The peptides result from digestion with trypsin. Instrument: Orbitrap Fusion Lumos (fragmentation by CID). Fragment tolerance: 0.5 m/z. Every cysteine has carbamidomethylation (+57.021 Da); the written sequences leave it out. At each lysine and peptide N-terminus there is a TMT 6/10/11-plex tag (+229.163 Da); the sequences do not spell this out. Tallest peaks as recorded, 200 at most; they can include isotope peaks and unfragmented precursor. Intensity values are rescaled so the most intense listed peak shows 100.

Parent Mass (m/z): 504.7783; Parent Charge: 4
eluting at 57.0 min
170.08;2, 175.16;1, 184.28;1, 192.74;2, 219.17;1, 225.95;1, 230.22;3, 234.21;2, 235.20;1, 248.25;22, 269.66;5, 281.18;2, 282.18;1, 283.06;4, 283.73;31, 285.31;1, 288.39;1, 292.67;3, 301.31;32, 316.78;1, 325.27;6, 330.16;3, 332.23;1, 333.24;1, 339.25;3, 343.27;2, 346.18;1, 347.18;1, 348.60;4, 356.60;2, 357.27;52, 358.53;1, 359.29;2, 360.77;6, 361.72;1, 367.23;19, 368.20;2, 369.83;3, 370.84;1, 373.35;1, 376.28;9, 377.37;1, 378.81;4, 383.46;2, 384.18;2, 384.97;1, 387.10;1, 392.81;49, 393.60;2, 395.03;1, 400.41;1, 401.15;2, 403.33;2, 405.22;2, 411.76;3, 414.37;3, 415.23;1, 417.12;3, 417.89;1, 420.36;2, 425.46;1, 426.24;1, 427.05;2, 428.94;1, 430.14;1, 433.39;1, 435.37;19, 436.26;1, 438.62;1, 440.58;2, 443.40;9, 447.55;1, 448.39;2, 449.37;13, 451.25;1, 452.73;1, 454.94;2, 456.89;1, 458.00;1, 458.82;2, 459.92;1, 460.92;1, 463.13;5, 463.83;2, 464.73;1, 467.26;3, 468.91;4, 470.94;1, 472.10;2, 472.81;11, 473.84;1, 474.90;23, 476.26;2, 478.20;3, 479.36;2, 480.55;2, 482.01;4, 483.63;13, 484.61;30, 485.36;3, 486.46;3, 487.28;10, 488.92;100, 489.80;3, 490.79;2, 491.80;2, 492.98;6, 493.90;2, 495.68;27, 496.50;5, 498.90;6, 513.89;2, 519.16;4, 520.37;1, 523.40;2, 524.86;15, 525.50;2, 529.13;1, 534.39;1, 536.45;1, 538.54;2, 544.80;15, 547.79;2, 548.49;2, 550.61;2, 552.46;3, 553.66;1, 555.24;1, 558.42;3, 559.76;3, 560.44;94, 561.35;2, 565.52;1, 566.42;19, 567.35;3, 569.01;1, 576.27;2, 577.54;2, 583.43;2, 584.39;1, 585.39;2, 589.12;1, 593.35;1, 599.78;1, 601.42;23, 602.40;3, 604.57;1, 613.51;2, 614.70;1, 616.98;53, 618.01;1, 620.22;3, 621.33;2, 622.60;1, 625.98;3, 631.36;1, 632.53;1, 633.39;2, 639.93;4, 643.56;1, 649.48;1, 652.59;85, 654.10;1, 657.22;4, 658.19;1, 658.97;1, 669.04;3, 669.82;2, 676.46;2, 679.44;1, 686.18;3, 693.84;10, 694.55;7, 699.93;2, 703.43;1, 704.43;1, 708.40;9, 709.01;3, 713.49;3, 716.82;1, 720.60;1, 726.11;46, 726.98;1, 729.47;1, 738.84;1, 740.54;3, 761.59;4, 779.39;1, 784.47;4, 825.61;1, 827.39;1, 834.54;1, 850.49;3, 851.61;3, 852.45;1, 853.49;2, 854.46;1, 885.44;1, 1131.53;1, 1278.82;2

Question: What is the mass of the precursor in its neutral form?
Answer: Subtract 1.00728 from the m/z and multiply the result by 4: 2015.084 Da.

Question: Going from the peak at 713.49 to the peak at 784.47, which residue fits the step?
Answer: Delta = 70.98; match: alanine (A) (residue mass 71.04).

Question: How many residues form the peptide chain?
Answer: 13 amino acid residues.

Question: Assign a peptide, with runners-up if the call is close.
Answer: HQAM[+15.9949]AIAYFHPQK, firm

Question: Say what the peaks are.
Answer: [(560.44, "y7^2"), (652.59, "y9^2"), (616.98, "y8^2"), (357.27, "b4^2"), (392.81, "b5^2"), (726.11, "y10^2"), (301.31, "y3^2"), (283.73, "b3^2"), (484.61, "y10^3 or b7^2"), (601.42, "y3"), (248.25, "b2^2"), (566.42, "b3 or b8^2"), (435.37, "y9^3"), (367.23, "b1"), (524.86, "y6^2"), (449.37, "b6^2"), (472.81, "b10^3"), (487.28, "y2-NH3"), (708.40, "b10^2"), (376.28, "y1"), (443.40, "y5^2"), (784.47, "b5"), (639.93, "b9^2"), (761.59, "y11^2"), (713.49, "b4"), (602.40, "y3 isotope"), (339.25, "a1"), (368.20, "b1 isotope"), (583.43, "y3-H2O"), (377.37, "y1 isotope"), (584.39, "y3-H2O isotope")]

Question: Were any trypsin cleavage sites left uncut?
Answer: No missed sites.

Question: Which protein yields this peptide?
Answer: tRNA (uracil-5-)-methyltransferase homolog A (TRMT2A, Q8IZ69), residues 324 to 336.

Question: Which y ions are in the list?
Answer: y1, y3, y5, y6, y7, y8, y9, y10 and y11.

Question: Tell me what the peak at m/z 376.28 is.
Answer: m/z 376.28 is identified as y1, representing the last residue (K), charge 1+.